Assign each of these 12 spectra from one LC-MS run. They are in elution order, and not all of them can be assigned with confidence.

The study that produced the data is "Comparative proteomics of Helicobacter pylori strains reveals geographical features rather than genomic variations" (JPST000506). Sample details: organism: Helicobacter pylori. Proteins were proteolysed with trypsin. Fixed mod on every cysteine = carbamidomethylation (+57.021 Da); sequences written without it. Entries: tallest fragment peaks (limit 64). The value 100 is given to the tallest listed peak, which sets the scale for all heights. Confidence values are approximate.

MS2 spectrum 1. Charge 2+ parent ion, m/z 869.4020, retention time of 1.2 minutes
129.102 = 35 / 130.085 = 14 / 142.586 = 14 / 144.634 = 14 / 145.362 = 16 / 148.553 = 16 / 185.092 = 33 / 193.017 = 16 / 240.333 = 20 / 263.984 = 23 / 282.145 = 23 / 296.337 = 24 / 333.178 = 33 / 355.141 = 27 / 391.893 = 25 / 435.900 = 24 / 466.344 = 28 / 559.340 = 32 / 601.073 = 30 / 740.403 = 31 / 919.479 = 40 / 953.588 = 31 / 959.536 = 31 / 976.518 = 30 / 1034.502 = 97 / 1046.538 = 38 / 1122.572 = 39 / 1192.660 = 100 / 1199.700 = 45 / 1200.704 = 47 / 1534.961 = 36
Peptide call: no confident match

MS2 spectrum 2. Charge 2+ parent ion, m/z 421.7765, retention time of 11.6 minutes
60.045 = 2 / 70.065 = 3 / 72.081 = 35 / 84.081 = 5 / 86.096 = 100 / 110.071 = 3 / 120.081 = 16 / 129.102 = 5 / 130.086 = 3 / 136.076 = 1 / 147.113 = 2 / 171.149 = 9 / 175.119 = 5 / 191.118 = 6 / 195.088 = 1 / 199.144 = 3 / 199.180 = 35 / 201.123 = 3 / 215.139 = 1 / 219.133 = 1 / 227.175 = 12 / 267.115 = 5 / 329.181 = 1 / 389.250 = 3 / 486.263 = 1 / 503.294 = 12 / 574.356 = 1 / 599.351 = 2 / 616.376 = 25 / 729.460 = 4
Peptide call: LLLNTIR
Est. probability: 90%
Elemental formula: C38H71N11O10
Fragment ions:
mz,ion
86.096,imm(L/I)
175.119,y1
199.180,a2
215.139,int TI
227.175,b2
329.181,int LNT
389.250,y3
486.263,y4-NH3
503.294,y4
599.351,y5-NH3
616.376,y5
729.460,y6

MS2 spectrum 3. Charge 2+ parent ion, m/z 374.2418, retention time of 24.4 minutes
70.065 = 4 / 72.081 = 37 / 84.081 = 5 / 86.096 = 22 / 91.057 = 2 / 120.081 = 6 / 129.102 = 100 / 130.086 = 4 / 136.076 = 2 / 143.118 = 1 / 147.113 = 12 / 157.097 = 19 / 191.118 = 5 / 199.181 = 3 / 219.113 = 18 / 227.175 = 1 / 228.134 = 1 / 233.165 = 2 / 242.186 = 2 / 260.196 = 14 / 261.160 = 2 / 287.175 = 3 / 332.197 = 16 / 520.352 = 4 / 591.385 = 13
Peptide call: GVAFIIK
Est. probability: 60%
Fragment ions:
mz,ion
72.081,imm(V)
84.081,imm(K-NH3)
86.096,imm(L/I)
120.081,imm(F)
129.102,a2
130.086,y1-NH3
147.113,y1
157.097,b2
191.118,int AF-CO
199.181,int II-CO
219.113,int AF
227.175,int II
228.134,b3
233.165,int FI-CO
242.186,y2-H2O
260.196,y2
261.160,int FI
332.197,int AFI
520.352,y4
591.385,y5

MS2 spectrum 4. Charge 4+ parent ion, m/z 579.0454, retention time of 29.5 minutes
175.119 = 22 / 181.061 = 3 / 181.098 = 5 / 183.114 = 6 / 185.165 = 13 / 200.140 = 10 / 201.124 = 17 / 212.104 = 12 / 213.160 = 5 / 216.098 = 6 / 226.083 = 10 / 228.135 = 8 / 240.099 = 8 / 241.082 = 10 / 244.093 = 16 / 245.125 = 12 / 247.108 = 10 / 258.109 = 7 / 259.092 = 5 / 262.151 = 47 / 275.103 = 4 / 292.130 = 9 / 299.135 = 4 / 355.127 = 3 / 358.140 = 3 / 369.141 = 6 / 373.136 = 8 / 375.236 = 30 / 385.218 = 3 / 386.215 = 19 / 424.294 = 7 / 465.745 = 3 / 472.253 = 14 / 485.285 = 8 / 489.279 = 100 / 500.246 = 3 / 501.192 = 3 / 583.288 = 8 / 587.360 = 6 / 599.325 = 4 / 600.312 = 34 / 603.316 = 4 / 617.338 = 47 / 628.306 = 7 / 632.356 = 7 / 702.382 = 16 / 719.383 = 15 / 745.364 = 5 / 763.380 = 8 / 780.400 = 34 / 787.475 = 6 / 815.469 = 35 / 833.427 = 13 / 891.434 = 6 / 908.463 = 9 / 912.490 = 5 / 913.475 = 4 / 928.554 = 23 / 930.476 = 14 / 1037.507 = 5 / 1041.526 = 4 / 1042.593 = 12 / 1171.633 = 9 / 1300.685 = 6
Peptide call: unidentified

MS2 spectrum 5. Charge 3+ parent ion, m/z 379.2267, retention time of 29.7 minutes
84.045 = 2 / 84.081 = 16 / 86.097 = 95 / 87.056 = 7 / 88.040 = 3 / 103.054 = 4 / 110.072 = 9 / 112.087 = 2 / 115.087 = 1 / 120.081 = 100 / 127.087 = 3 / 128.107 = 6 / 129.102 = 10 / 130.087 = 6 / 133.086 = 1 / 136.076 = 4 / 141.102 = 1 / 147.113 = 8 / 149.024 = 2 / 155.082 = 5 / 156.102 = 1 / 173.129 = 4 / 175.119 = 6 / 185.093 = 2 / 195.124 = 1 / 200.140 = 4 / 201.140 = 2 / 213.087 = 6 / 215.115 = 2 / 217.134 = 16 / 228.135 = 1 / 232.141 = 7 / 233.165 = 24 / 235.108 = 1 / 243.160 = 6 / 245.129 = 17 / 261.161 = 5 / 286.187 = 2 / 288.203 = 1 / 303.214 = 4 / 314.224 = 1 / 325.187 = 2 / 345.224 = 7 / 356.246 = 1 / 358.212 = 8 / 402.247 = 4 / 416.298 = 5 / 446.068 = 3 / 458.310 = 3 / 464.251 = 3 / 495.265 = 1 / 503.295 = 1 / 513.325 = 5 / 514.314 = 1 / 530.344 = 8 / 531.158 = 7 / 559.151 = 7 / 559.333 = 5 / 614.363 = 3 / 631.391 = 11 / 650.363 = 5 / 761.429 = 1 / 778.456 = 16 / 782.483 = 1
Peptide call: no reliable match

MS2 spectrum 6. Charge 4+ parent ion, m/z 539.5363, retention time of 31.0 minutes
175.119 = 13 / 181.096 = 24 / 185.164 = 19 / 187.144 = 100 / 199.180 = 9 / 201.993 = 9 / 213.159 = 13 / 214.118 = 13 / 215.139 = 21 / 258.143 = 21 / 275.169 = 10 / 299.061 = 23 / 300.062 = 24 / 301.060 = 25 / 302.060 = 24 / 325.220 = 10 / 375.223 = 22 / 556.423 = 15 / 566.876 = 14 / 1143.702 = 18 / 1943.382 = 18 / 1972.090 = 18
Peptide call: no confident match

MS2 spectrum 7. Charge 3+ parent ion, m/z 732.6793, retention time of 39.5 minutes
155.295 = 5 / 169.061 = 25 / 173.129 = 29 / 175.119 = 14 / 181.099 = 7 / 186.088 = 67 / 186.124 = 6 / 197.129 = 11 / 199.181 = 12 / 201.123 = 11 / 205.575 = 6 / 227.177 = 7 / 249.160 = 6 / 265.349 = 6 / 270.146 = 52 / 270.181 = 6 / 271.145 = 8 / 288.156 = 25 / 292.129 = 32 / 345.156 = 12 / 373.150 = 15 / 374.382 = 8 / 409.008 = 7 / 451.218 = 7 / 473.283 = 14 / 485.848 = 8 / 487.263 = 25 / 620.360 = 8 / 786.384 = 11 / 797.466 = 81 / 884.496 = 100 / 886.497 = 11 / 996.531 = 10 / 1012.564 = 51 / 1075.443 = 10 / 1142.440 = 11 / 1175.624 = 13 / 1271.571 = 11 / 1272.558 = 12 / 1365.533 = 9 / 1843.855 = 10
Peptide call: no reliable match

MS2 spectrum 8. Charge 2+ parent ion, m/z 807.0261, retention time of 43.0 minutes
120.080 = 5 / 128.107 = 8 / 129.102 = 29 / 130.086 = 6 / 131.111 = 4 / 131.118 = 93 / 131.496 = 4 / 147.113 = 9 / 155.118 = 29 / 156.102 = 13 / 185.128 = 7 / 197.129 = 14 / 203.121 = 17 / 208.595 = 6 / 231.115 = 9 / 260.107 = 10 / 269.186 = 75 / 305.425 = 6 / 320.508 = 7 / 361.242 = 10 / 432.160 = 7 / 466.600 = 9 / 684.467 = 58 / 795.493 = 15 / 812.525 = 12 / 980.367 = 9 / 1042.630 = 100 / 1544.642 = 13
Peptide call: no confident match

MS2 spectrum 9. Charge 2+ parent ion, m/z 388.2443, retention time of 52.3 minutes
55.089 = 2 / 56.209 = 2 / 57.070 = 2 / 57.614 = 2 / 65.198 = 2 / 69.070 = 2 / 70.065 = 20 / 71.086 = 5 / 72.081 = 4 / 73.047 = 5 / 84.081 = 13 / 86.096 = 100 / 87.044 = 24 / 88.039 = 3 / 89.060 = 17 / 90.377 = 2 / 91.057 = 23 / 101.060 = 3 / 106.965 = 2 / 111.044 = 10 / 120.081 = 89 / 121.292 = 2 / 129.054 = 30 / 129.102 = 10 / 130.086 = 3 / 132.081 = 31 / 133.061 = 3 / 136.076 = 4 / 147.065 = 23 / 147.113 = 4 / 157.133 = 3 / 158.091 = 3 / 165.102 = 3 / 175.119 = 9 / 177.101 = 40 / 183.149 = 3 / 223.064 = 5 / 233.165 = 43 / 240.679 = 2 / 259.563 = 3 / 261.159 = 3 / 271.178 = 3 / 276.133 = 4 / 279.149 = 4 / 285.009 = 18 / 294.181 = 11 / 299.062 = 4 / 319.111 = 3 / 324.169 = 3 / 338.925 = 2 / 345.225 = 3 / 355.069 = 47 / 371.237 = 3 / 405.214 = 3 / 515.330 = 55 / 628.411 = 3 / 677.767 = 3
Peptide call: FIGLGLR
Est. probability: 45%
Fragment ions:
mz,ion
86.096,imm(L/I)
120.081,imm(F)
158.091,y1-NH3
175.119,y1
233.165,a2
261.159,b2
271.178,y2-NH3
345.225,y3
515.330,y5
628.411,y6

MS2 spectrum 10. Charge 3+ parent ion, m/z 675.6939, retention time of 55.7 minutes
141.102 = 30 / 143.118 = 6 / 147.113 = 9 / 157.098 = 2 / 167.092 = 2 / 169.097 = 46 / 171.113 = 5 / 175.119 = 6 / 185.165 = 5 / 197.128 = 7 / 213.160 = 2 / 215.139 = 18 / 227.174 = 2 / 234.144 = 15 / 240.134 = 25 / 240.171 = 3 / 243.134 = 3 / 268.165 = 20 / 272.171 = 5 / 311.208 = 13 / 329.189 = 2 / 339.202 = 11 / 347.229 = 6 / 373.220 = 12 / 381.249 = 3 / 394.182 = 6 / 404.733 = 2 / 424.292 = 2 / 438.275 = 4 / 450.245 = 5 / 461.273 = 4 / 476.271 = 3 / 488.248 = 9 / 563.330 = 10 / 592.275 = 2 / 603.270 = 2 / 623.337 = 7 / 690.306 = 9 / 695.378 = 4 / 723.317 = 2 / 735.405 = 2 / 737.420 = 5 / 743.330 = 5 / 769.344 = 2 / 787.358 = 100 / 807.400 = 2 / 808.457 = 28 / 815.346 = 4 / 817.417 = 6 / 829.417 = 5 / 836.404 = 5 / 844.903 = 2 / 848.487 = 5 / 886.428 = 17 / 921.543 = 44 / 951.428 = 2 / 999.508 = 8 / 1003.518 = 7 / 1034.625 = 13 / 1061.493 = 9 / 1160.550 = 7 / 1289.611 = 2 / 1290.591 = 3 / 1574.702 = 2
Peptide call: unassigned

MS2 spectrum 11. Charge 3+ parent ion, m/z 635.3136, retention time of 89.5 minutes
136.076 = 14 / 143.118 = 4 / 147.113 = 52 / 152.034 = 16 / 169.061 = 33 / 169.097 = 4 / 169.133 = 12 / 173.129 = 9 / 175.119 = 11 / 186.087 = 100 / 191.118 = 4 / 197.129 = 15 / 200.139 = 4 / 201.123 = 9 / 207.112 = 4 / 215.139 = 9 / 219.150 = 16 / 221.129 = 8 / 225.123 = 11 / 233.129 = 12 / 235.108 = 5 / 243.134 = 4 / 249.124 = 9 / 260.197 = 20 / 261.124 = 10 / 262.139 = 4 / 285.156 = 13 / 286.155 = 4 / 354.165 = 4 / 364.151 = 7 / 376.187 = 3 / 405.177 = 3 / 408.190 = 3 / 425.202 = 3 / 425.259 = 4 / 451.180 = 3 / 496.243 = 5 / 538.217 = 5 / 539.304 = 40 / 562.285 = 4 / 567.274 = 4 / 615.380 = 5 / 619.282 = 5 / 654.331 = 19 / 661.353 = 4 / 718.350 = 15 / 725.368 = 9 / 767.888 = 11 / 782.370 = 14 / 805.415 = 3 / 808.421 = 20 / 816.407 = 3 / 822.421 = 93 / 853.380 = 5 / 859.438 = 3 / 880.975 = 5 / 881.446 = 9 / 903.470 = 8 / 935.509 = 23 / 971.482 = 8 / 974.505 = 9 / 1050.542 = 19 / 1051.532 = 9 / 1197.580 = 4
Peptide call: no peptide assigned

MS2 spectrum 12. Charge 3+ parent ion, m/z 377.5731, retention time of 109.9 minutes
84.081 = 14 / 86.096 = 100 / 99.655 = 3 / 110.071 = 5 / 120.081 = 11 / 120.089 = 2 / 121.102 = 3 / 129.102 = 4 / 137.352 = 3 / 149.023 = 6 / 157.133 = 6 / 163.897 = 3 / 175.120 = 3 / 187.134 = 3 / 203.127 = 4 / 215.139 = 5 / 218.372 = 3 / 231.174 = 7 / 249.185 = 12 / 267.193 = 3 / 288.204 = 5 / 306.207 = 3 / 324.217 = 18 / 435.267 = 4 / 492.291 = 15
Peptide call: KLGLNLGFLR
Est. probability: 75%
Fragment ions:
mz,ion
84.081,imm(K-NH3)
86.096,imm(L/I)
120.081,imm(F)
175.120,y1
288.204,y2
435.267,y3
492.291,y4